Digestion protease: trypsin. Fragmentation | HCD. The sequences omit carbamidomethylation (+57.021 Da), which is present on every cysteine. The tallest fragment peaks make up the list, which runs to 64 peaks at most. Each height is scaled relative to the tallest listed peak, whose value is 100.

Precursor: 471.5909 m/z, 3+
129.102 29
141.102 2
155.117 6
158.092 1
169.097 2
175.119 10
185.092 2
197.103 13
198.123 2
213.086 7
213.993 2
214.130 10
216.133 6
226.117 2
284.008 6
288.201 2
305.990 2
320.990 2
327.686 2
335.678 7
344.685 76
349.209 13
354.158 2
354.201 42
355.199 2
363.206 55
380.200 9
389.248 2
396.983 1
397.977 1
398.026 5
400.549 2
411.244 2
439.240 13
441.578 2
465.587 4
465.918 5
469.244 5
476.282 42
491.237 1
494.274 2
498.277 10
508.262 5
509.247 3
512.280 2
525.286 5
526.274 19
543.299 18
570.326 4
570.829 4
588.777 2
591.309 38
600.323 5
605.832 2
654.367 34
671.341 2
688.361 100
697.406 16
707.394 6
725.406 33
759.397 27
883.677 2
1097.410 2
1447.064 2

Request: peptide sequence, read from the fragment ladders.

The neutral mass of the precursor (m/z 471.5909, 3+) is 1411.751 Da.

Start at 19.018 (water plus a proton) and follow the y series from the C-terminus:
y1 175.119: +156.101 = R
y2 288.201: +113.082 = L/I
y3 389.248: +101.047 = T
y4 476.282: +87.034 = S
y5 591.309: +115.027 = D
y6 688.361: +97.052 = P
y7 759.397: +71.036 = A
The gap from the last y ion to the whole peptide (MH+) is 653.36, which corresponds to a gap (residues unknown)

b series (read from the N-terminus; start 1.007, a proton):
b2 214.130: +213.123 = possibly G + R, or N + V (order not shown)
b4 439.240: +225.110 = possibly P + Q (order not shown)
b5 526.274: +87.034 = S
b6 654.367: +128.093 = K
b7 725.406: +71.039 = A

So far the sequence reads [213.123 Da][225.110 Da]SKAPDSTLR, with masses in place of the unread parts. Mass does not tell L from I, so L stands for either.

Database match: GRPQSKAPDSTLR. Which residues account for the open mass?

213.123: GR, 213.123 by calculation
225.110: PQ, 225.111 by calculation
Peptide mass: 1411.753 Da (calculated).

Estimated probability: 99%
Peak labels: {"141.102": "AP-CO internal", "158.092": "y1-NH3", "169.097": "AP internal", "175.119": "y1", "185.092": "PD-CO internal", "197.103": "b2-NH3", "198.123": "PQ-CO internal", "213.086": "PD internal", "214.130": "b2", "216.133": "SK internal", "226.117": "PQ internal", "288.201": "y2", "327.686": "b6²⁺", "335.678": "y6-H2O²⁺", "344.685": "y6²⁺", "354.201": "b7-H2O²⁺", "363.206": "b7²⁺", "380.200": "y7²⁺", "389.248": "y3", "400.549": "y11³⁺", "411.244": "a4", "439.240": "b4", "465.587": "p-H2O³⁺", "465.918": "p-NH3³⁺", "469.244": "b9²⁺", "476.282": "y4", "498.277": "a5", "508.262": "b5-H2O", "509.247": "b5-NH3", "512.280": "PQSKA internal", "526.274": "b5", "591.309": "y5", "600.323": "y11²⁺", "654.367": "b6", "671.341": "y6-NH3", "688.361": "y6", "697.406": "a7", "707.394": "b7-H2O", "725.406": "b7", "759.397": "y7"}